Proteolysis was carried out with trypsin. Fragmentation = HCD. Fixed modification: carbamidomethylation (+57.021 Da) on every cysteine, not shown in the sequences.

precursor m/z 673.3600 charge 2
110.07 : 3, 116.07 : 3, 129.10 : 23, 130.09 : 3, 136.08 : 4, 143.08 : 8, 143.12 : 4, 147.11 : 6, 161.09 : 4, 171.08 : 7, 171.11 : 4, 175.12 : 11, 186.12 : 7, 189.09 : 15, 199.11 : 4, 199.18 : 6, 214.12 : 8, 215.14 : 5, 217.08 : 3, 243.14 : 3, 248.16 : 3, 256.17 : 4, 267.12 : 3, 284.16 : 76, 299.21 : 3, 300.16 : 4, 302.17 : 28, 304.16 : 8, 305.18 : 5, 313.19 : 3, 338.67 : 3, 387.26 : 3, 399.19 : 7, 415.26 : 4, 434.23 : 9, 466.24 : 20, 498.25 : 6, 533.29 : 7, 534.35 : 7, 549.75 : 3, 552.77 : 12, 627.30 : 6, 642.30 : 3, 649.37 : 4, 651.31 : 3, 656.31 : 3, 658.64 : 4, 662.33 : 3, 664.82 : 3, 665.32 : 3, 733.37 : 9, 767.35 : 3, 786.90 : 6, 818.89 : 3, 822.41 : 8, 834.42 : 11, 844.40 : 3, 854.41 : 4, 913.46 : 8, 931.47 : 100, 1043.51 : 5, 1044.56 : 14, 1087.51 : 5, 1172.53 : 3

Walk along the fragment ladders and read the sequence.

The neutral mass calculated from the precursor m/z 673.3600 and charge 2+ is 1344.705 Da.

Start at 19.018 (water plus a proton) and follow the y series from the C-terminus:
y1 147.11: +128.09 = K
y2 248.16: +101.05 = T
y3 305.18: +57.02 = G
y4 434.23: +129.05 = E
y5 533.29: +99.06 = V
y6 662.33: +129.04 = E
y7 733.37: +71.04 = A
y8 834.42: +101.05 = T
y9 931.47: +97.05 = P
y10 1044.56: +113.09 = L/I
Whole peptide (MH+) minus the last y ion: 301.15 = a stretch of undetermined residues

Series: b; read from: N-terminus; start: a proton (1.007):
b2 189.09: +188.08 = possibly S + T (order not shown)
b3 302.17: +113.08 = L/I
b4 415.26: +113.09 = L/I

These steps get as far as (188.08 Da)LLPTAEVEGTK, leaving the gaps open. Read L as L or I.

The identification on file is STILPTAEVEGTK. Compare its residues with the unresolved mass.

188.08 Da is ST, whose residues add up to 188.080.
Whole peptide: calculated 1344.714 Da, measured 1344.705.

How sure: 0.90
Assignments: y1 (147.11), y2 (248.16), y3 (305.18), y4 (434.23), y5 (533.29), y6 (662.33), y7 (733.37), y8 (834.42), y9 (931.47), y9^2 (466.24), y10 (1044.56), b2 (189.09), b3 (302.17), b4 (415.26), y1-H2O (129.10), y1-NH3 (130.09), y9-H2O (913.46), b2-H2O (171.08), b3-H2O (284.16), a2 (161.09), a4 (387.26), int PT-CO (171.11), int PT (199.11), int TI (215.14), int AEV (300.16), int PTAE (399.19), int PTAEV (498.25), int PTAEVE (627.30)